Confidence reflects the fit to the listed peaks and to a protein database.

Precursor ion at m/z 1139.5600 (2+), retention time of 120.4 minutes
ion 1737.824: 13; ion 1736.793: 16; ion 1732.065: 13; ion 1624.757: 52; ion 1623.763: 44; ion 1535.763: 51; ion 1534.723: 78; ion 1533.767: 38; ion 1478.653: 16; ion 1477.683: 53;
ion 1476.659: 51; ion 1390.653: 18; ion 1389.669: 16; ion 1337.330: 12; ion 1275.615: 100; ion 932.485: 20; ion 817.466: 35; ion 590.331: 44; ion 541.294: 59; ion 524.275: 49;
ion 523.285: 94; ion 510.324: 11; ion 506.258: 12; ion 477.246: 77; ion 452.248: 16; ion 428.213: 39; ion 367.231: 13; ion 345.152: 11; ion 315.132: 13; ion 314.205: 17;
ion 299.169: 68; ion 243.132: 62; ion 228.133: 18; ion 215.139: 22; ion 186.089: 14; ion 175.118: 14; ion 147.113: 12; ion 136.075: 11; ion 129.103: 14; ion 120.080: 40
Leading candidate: ELLNALFSN(deam)PMDDNLIC(cam)AVK [95%]
Molecular formula: C99H160N24O33S2
Theoretical neutral mass: 2277.1021 Da
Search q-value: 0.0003
Protein match: Polyadenylate-binding protein-interacting protein 1 (Paip1, A0A0G2JVP5)
Position in protein: 349-368
Residues the ladder does not order: E1-L2, L3-A5, P10-D12, N14-L15, C17-V19
Matched peaks:
* 120.08 = F immonium
* 129.10 = y1-H2O
* 147.11 = y1
* 186.09 = int NA
* 215.14 = a2
* 228.13 = int LN
* 243.13 = b2
* 452.25 = b4-H2O
* 477.25 = y4
* 523.29 = b5-H2O
* 524.28 = b5-NH3
* 541.29 = b5
* 590.33 = y5
* 817.47 = y7
* 932.49 = y8
* 1275.62 = y11
* 1390.65 = y12
* 1477.68 = y13
* 1624.76 = y14
* 1737.82 = y15

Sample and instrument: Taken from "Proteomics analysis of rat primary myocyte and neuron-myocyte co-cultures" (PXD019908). Sample from Rattus norvegicus. Experimental condition: material: neonatal cardiomyocyte and sympathetic neuron co-culture cells; treatment: co-culture with sympathetic stellate neurons. The digest was prepared with trypsin. The experiment used Q Exactive as its mass spectrometer.